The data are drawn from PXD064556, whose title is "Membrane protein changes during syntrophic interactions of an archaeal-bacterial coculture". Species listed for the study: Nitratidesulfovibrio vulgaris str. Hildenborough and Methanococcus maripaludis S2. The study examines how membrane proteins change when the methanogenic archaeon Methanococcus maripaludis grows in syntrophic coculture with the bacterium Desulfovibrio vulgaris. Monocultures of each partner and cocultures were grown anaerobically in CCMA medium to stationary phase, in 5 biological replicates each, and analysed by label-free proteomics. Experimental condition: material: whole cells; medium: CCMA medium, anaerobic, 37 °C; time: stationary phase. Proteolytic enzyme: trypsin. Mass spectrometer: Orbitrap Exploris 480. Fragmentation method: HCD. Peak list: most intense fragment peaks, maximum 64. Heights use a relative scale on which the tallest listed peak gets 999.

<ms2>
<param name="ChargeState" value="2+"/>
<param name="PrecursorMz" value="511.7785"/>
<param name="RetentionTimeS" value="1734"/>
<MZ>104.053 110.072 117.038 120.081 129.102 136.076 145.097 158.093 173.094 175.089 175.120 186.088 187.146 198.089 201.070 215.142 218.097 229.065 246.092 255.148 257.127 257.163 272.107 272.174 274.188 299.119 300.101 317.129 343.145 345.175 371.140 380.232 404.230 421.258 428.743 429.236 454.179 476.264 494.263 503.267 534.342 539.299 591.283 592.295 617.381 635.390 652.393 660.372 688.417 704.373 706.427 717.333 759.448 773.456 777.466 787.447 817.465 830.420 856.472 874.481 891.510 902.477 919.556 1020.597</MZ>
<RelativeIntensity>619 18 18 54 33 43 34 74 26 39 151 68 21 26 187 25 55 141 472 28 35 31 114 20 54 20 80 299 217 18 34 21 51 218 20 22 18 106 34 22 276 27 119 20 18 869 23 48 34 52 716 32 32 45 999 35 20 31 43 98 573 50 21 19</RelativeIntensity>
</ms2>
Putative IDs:
  MNAATLFVR (secure)
PTMs: none
Formula: C45H75N13O12S
Calculated monoisotopic mass: 1021.5379 Da
Bond coverage: 8 of 8
Source protein: Thiamine pyrophosphate-requiring enzyme (DVU_3293, Q725Y1)
Protein's organism: Nitratidesulfovibrio vulgaris
Stretches of unproven order: none
Fragment ions: {"104.053": "imm(M)", "120.081": "imm(F)", "145.097": "int AT-CO", "158.093": "y1-NH3", "173.094": "int AT", "175.120": "y1", "186.088": "int NA", "187.146": "int TL-CO", "215.142": "int TL", "218.097": "a2", "229.065": "b2-NH3", "246.092": "b2", "257.127": "int NAA", "257.163": "y2-NH3", "274.188": "y2", "299.119": "b3-H2O", "300.101": "b3-NH3", "317.129": "b3", "371.140": "b4-NH3", "380.232": "y7-H2O^2", "404.230": "y3-NH3", "421.258": "y3", "503.267": "precursor-NH3^2", "534.342": "y4", "617.381": "y5-H2O", "635.390": "y5", "688.417": "y6-H2O", "706.427": "y6", "759.448": "y7-H2O", "777.466": "y7", "830.420": "b8-H2O", "874.481": "y8-NH3", "891.510": "y8"}